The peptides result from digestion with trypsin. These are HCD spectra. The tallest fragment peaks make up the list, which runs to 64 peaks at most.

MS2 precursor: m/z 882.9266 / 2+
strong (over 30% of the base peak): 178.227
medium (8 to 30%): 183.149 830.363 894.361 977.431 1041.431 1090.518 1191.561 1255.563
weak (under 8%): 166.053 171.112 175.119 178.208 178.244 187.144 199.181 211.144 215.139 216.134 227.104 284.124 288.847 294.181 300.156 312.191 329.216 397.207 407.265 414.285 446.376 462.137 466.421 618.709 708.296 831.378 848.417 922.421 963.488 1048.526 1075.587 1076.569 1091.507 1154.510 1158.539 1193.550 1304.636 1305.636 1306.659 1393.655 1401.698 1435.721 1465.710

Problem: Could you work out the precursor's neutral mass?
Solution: Evaluating 2 × (m/z − 1.00728) gives 1763.839 Da.

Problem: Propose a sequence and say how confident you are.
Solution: LGEPITLFGEQEM(ox)ER (confidence 99%)

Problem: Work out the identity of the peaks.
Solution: 171.112 b2 | 175.119 y1 | 300.156 b3 | 397.207 b4 | 708.296 y5 | 830.363 y7-CH4SO | 894.361 y7 | 977.431 y8-CH4SO | 1041.431 y8 | 1090.518 y9-CH4SO | 1154.510 y9 | 1191.561 y10-CH4SO | 1255.563 y10 | 1401.698 y12-CH4SO | 1465.710 y12

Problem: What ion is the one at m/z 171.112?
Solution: You are looking at b2 at m/z 171.112, which corresponds to the first 2 residues (LG), charge 1+.

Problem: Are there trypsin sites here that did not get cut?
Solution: No.

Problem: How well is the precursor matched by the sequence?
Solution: The m/z should be 882.9273 in theory, so the error is -0.8 ppm.